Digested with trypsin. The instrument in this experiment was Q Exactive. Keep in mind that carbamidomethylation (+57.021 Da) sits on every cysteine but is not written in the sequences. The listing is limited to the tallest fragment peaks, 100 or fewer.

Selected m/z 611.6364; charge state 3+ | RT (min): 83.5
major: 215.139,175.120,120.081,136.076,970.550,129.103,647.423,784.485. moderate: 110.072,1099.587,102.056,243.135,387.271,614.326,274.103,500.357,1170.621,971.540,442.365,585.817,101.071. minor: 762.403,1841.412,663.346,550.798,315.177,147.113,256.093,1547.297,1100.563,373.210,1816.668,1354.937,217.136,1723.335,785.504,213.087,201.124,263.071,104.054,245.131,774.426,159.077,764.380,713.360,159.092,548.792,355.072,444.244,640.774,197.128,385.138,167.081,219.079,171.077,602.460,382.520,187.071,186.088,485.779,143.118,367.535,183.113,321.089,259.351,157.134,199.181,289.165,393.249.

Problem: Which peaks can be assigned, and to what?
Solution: y1 175.12; y3 387.27; y4 500.36; y5 647.42; y6 784.49; y8 970.55; y8++ 485.78; y9 1099.59; y10 1170.62; y10++ 585.82; b2 243.14; a2 215.14; internal TG 159.08; internal EG 187.07; internal M[Oxidation]A 219.08; internal TGD-H2O 256.09; internal DM[Oxidation] 263.07; internal TGD 274.10; imm. E 102.06; imm. M 104.05; imm. H 110.07; imm. F 120.08

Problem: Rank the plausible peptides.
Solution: LETGDM[Oxidation]AEGEHFLLVR (very strong, 99%)

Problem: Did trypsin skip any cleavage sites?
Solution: No, none.

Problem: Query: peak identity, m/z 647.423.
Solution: What appears at m/z 647.423 is y5, namely the last 5 residues (FLLVR), charge 1+.

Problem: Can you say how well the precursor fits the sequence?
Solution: Error in ppm: +5.4 (calculated m/z 611.6331).

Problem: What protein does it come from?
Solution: Ig-like domain-containing protein (HMPREF9195_00750, A0AA87TFF9, Treponema medium), residues 1076 to 1091.